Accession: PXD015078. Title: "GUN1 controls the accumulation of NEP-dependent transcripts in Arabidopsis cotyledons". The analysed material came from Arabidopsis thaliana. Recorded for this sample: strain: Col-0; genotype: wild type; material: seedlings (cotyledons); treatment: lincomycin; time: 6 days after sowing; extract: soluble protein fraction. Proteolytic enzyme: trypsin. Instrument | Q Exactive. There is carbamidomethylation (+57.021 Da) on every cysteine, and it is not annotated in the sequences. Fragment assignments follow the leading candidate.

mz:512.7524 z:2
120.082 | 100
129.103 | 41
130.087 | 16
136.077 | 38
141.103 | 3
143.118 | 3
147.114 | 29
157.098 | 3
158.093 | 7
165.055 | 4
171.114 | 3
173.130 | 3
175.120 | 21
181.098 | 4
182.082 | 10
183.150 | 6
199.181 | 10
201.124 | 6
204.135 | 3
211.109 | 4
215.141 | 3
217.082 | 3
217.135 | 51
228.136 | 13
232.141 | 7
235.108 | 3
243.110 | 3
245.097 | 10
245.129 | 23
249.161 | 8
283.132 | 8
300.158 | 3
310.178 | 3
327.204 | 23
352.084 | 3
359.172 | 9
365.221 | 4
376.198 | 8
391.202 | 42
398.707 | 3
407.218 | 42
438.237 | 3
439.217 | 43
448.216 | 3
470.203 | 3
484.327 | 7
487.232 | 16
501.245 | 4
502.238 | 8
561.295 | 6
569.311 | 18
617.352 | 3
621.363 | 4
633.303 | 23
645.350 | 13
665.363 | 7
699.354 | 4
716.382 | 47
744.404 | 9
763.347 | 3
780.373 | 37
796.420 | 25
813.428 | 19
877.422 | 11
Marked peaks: immonium F = 120.082, y1-H2O = 129.103, y1-NH3 = 130.087, y1 = 147.114, a2 = 217.135, internal NQ = 243.110, internal PM(ox) = 245.097, b2 = 245.129, y3-CH4SO = 327.204, internal PFN = 359.172, y3 = 391.202, y7-CH4SO++ = 407.218, y7++ = 439.217, internal PFNQ = 487.232, y4-NH3 = 502.238, y5 = 633.303, y6-NH3 = 763.347, y6 = 780.373, y7-CH4SO = 813.428, y7 = 877.422
Sequences that fit:
1. FPFNQPM(ox)K (confidence 99%)
PTMs: oxidation on M7 | Elemental formula: C48H69N11O12S | Calculated monoisotopic mass: 1023.4848 Da | Explained intensity: 61% | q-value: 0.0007 | Stretches of unproven order: N4-Q5, P6-M7